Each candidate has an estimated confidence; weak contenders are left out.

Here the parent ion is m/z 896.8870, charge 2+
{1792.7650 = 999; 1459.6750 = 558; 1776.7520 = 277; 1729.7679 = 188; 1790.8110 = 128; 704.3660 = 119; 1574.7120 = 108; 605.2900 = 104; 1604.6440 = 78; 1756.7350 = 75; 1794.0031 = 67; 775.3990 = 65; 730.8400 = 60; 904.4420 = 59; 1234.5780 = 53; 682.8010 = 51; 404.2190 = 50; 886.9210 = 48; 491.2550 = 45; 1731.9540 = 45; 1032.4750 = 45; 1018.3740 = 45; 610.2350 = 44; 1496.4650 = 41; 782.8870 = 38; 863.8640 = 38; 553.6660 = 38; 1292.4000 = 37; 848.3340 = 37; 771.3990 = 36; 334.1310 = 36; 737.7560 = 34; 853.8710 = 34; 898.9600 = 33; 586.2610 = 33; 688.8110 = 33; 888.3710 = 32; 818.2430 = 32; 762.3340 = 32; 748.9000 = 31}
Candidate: M(+15.99)ADPESNQEAVNSSAAR
Probability: 99%
Molecular formula: C69H113N23O31S; Calculated mass: 1791.7694 Da; Precursor error: -5.5 ppm; Intensity explained: 56%; Bonds covered: 8 of 16; Source protein: E3 ubiquitin-protein ligase TRIP12 (TRIP12, Q14669); Protein's organism: Homo sapiens; Neutral mass: 1791.759 Da
Annotated peaks: 1792.77: precursor, 1459.68: y(14), 704.37: y(7), 1574.71: y(15), 605.29: y(6), 775.40: y(8), 904.44: y(9), 404.22: y(4), 491.26: y(5), 1018.37: b(9), 888.37: precursor-NH3^2

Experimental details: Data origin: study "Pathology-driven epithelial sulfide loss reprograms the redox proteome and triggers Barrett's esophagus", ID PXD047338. The material is from Homo sapiens. Biopsies lysed in HEN buffer with NBF-Cl; persulfidated proteins enriched (dimedone-based switch) or total proteome after methanol/chloroform precipitation; trypsin digestion, HLB desalting; nanoLC C18 gradient, timsTOF Pro 2 PASEF DDA; PEAKS Online. Digested with trypsin. Which instrument? timsTOF Pro 2.